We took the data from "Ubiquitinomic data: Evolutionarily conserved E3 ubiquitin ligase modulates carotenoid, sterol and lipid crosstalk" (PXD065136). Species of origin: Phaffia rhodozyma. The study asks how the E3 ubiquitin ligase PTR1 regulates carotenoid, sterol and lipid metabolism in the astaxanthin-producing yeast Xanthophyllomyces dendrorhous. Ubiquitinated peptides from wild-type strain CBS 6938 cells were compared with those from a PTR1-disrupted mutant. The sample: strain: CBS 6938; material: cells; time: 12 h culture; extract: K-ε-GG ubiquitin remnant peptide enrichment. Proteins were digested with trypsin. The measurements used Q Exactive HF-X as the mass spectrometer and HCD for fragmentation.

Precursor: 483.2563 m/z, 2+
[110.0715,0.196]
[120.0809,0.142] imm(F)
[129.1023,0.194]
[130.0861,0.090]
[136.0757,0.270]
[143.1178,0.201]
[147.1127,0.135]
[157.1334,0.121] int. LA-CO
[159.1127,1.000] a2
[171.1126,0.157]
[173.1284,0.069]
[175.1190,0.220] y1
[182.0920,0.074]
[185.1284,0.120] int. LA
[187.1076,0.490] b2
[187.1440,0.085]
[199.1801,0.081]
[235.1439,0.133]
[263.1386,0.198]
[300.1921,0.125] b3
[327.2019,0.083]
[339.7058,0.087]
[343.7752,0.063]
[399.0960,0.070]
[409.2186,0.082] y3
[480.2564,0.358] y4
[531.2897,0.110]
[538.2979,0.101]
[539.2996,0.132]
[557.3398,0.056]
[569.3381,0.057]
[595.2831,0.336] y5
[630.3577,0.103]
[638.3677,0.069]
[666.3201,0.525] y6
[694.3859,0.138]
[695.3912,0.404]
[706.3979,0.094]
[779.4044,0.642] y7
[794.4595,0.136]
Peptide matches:
* SVLADAFSR [99%]
Modifications: none
Molecular formula: C42H68N12O14
Calculated mass: 964.4978 Da
Precursor mass error: +0.3 ppm
Backbone bonds with an ion: 6 of 8
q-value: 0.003
Cleavage: one end was not made by the enzyme